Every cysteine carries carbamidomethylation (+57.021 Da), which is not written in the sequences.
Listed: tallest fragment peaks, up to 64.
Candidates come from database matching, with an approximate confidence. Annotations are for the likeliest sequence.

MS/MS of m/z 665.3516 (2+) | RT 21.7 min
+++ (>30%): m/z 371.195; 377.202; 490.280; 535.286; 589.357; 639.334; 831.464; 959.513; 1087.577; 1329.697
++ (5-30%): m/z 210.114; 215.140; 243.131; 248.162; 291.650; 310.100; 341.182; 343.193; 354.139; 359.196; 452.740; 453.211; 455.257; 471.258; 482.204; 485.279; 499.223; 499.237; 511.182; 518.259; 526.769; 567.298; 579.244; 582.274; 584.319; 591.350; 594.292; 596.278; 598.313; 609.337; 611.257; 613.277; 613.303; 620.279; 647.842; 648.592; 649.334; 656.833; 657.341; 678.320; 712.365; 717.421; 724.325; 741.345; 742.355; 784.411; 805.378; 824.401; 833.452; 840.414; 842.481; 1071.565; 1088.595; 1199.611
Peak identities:
y2: 248.162
y3: 377.202
y4: 490.280
y5: 589.357
y6: 717.421
y7: 831.464
y8: 959.513
y9: 1087.577
b2: 243.131
b3: 371.195
b5: 613.303
b6: 741.345
b7: 840.414
y3-18: 359.196
y8-18^2+: 471.258
y9-18^2+: 535.286
y10-17: 1199.611
b5-17: 596.278
b6-17: 724.325
a2: 215.140
a3: 343.193
parent-17^2+: 656.833
parent: 1329.697
Putative peptide: LEQQNQVLETK
Estimated confidence: confident, 99%
Chemical formula: C56H96N16O21; Calculated monoisotopic mass: 1328.6936 Da; Error: -3.7 ppm; Intensity explained: 60%; Bonds covered: 8 of 10; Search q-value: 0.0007; Specificity: one end was not made by the enzyme; Residues whose order the peaks leave open: L1-E2, T10-K11

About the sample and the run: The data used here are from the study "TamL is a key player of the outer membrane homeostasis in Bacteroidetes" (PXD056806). Sampled organism(s): Flavobacterium johnsoniae. Experimental condition: medium: CYE medium. Protease used: trypsin. MS instrument: timsTOF Pro.